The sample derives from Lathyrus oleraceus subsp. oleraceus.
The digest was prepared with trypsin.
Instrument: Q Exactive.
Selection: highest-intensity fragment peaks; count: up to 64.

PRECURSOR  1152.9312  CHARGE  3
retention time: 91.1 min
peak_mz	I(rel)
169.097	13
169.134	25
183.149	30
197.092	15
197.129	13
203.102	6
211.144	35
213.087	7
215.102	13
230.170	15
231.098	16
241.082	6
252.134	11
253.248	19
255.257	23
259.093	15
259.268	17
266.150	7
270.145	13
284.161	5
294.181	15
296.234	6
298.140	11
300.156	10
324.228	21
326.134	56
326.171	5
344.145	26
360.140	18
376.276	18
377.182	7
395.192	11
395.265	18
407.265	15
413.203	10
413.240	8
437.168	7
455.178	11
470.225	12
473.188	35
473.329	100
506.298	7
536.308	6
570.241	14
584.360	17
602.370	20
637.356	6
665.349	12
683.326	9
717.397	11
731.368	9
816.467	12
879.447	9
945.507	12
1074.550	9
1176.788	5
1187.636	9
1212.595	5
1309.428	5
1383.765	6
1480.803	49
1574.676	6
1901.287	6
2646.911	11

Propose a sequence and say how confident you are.
(+42.01)-ATEEPIIAVEPVSEPATAEPPVLEEVDEPK(+229.16), 99%

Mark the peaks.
[(169.10, "int. PA"), (169.13, "int. PV-CO"), (183.15, "int. PI-CO"), (197.09, "b2-H2O"), (197.13, "int. PV"), (203.10, "int. TE-CO"), (211.14, "int. PI"), (213.09, "int. TE-H2O"), (215.10, "b2"), (230.17, "intact tag"), (231.10, "int. TE"), (241.08, "int. EE-H2O"), (252.13, "int. PAT-H2O"), (259.09, "int. EE"), (266.15, "int. PVS-H2O"), (270.15, "int. PAT"), (284.16, "int. PVS"), (294.18, "int. PPV"), (298.14, "int. EPA"), (300.16, "int. AVE"), (324.23, "int. PII"), (326.13, "b3-H2O"), (326.17, "int. VEP"), (344.15, "b3"), (360.14, "int. TEE"), (376.28, "y1"), (395.19, "int. AEPP"), (395.27, "int. PIIA"), (407.27, "int. PPVL"), (413.20, "int. EPVS"), (413.24, "int. IAVE"), (455.18, "b4-H2O"), (470.23, "int. PATAE"), (473.19, "b4"), (473.33, "y2"), (536.31, "int. PPVLE"), (570.24, "b5"), (584.36, "y3-H2O"), (602.37, "y3"), (665.35, "int. PPVLEE"), (683.33, "b6"), (717.40, "y4"), (816.47, "y5"), (945.51, "y6"), (1074.55, "y7"), (1187.64, "y8"), (1383.77, "y10"), (1480.80, "y11")]

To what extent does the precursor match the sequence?
Theory gives m/z 1152.9289; the error is then +2.0 ppm.

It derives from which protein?
Histone H1 subtype 3 (his3, G8YZP7), residues 2 to 31 (shared; other genes: 1).